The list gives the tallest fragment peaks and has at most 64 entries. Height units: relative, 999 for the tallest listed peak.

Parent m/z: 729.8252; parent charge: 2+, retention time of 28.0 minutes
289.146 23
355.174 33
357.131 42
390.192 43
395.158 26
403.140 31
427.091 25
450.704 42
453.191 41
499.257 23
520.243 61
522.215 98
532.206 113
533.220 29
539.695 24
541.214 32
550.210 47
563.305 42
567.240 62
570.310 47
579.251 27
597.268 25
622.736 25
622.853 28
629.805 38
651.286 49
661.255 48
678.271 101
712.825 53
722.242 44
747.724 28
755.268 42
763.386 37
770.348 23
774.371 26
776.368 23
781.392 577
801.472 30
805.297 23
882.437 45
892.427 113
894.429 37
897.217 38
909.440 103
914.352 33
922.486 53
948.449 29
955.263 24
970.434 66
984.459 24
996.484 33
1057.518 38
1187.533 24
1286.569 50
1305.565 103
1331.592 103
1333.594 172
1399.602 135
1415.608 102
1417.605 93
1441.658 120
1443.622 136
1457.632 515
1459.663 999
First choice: TADDFQPFFNEK
Confidence: leaning
Precursor neutral mass: 1457.636 Da
Annotation: y6 (781.39), y7-NH3 (892.43), b5-H2O (532.21), y7 (909.44), b6 (678.27), a5 (522.22), y4-NH3 (520.24), y10 (1286.57), b6-NH3 (661.26), b5 (550.21), y3 (390.19), y6-H2O (763.39), b4 (403.14)

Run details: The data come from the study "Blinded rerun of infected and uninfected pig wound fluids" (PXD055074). The analysed material came from Sus scrofa domesticus. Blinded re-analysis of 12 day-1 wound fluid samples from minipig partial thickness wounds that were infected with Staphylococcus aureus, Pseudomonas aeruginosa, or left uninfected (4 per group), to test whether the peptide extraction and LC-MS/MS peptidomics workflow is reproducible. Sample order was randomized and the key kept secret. The protease here was trypsin. The instrument in this experiment was timsTOF HT.